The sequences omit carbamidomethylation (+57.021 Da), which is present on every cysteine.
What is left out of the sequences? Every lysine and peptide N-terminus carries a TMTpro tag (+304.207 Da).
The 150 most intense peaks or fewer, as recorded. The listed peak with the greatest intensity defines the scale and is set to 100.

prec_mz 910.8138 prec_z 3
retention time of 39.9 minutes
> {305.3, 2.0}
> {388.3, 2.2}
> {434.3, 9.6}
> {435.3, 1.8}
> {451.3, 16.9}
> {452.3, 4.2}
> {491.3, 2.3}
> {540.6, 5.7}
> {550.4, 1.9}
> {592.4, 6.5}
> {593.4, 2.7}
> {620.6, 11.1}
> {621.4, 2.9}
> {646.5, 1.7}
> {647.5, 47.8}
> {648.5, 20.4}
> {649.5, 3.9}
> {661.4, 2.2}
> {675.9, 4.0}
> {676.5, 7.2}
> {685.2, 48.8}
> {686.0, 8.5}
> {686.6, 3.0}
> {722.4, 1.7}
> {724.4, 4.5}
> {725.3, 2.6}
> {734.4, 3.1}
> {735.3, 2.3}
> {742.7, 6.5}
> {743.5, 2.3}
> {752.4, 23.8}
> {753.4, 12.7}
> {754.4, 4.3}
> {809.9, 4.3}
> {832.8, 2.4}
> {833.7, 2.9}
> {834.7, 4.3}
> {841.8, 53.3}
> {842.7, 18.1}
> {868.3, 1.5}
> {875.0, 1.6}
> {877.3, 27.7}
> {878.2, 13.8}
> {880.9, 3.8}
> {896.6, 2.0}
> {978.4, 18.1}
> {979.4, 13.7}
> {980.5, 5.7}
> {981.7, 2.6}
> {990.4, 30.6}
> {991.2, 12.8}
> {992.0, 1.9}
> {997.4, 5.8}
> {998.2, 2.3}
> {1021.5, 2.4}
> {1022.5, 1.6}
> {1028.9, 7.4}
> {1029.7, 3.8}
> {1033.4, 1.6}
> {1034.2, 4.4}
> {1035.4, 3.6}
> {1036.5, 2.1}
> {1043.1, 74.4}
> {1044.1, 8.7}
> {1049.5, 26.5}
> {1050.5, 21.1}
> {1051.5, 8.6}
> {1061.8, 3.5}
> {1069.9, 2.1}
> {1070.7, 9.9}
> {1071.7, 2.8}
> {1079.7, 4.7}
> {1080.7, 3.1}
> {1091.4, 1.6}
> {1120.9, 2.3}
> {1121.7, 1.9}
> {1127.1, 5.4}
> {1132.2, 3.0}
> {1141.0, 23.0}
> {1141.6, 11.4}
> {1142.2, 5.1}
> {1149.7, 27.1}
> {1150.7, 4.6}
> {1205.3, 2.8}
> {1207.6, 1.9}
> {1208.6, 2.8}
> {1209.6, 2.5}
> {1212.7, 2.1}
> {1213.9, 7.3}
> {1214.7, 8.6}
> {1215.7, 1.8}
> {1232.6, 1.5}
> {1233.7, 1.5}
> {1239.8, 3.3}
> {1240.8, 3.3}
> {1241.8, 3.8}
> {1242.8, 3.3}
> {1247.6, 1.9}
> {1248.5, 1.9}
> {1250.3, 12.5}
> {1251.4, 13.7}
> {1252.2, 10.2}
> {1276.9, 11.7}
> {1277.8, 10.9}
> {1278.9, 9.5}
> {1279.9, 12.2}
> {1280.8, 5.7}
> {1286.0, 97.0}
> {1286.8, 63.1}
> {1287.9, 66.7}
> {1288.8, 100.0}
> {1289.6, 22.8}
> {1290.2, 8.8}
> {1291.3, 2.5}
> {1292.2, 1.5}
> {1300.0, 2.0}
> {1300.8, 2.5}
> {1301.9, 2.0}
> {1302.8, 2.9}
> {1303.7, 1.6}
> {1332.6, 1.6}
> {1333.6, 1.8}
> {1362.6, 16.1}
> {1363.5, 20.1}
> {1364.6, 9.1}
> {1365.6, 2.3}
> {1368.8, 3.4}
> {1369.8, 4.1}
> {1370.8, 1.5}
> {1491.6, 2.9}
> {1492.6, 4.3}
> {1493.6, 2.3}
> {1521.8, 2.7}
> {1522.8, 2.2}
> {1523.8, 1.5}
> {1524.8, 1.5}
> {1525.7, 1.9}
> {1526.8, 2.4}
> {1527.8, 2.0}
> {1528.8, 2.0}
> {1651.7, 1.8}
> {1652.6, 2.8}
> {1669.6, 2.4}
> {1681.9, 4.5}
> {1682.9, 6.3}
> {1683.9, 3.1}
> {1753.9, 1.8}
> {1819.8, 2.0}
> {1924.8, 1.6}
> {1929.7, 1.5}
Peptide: EGTCPEAPTDECKPVK
Estimated confidence: 0.99
Modifications: only the fixed ones
Theoretical neutral mass: 2729.4186 Da
Precursor error: +0.4 ppm
Matched intensity: 32%
Peak annotations: 451.3 is y1, 647.5 is y3, 1079.7 is y4, 1239.8 is y5, 620.6 is y5++, 1368.8 is y6, 685.2 is y6++, 1681.9 is y9, 841.8 is y9++, 877.3 is y10++, 990.4 is y12++, 434.3 is b1, 491.3 is b2, 592.4 is b3, 752.4 is b4, 978.4 is b6, 1049.5 is b7, 1247.6 is b9, 1362.6 is b10, 1491.6 is b11, 1651.7 is b12, 734.4 is b4-H2O, 1021.5 is a7, 435.3 is b1 isotope, 452.3 is y1 isotope, 593.4 is b3 isotope, 648.5 is y3 isotope, 753.4 is b4 isotope, 979.4 is b6 isotope, 1050.5 is b7 isotope, 1080.7 is y4 isotope, 1240.8 is y5 isotope

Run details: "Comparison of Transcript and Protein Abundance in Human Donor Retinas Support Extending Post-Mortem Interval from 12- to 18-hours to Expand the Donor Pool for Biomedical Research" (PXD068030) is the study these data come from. The sample analysed here came from Homo sapiens. Experimental condition: material: retina (macular punch inferior to fovea); mixed in multiplex: post-mortem interval 12 h and 18 h, 7 donors; fraction: high pH fraction 22% acetonitrile. Digestion: trypsin. Acquisition details: instrument Orbitrap Eclipse, fragmentation CID. Low-resolution MS/MS; allow 0.5 m/z on fragment masses.